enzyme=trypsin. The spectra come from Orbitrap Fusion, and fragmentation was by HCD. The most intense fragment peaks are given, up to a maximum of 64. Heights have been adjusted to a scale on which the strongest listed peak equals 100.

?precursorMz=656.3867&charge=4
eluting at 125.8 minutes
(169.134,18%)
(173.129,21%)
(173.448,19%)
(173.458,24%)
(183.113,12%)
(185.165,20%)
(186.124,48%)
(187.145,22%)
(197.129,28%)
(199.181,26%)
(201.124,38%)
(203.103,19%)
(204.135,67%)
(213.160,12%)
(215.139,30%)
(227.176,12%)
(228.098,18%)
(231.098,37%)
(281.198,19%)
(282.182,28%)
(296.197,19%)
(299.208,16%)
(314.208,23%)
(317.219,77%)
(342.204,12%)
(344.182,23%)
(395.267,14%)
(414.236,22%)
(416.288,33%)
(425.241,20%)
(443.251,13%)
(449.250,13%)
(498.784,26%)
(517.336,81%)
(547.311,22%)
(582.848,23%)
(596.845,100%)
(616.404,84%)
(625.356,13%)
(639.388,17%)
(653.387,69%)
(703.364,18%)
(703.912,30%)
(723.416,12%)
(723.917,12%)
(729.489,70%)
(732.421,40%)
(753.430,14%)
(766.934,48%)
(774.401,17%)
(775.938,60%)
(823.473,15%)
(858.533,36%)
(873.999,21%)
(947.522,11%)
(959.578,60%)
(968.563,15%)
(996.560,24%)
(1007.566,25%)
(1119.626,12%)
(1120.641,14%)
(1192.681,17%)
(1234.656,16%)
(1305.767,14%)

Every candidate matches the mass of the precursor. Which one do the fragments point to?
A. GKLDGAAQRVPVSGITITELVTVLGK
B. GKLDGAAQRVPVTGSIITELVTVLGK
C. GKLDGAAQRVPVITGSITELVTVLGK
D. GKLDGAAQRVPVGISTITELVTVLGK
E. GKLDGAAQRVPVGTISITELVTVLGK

The answer is C.

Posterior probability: 0.99
Ion assignments:
* 596.845 = b12++
* 616.404 = y6
* 517.336 = y5
* 317.219 = y3
* 729.489 = y7
* 653.387 = b13++
* 204.135 = y2
* 959.578 = y9
* 775.938 = b16++
* 186.124 = b2
* 766.934 = b16-H2O++
* 732.421 = b15++
* 201.124 = internal SI
* 231.098 = internal TE
* 858.533 = y8
* 416.288 = y4
* 703.912 = b14++
* 215.139 = internal IT
* 197.129 = internal VP
* 282.182 = b3-NH3
* 498.784 = b10++
* 996.560 = b10
* 344.182 = internal ITE
* 314.208 = internal VIT
* 414.236 = b4
* 547.311 = b11++
* 187.145 = internal IT-CO
* 173.129 = internal SI-CO
* 873.999 = b18-H2O++
* 185.165 = internal VI-CO
* 203.103 = internal TE-CO
* 281.198 = b3-H2O
* 296.197 = internal VPV
* 169.134 = internal VP-CO
* 1192.681 = b12
* 299.208 = b3
* 968.563 = a10
* 823.473 = b17-H2O++
* 1305.767 = b13
* 443.251 = internal TELV
* 449.250 = b9++
* 342.204 = internal ELV
* 183.113 = internal SI-H2O
* 723.917 = b15-H2O++ M+1
* 213.160 = internal VI
* 723.416 = b15-H2O++
* 947.522 = b19++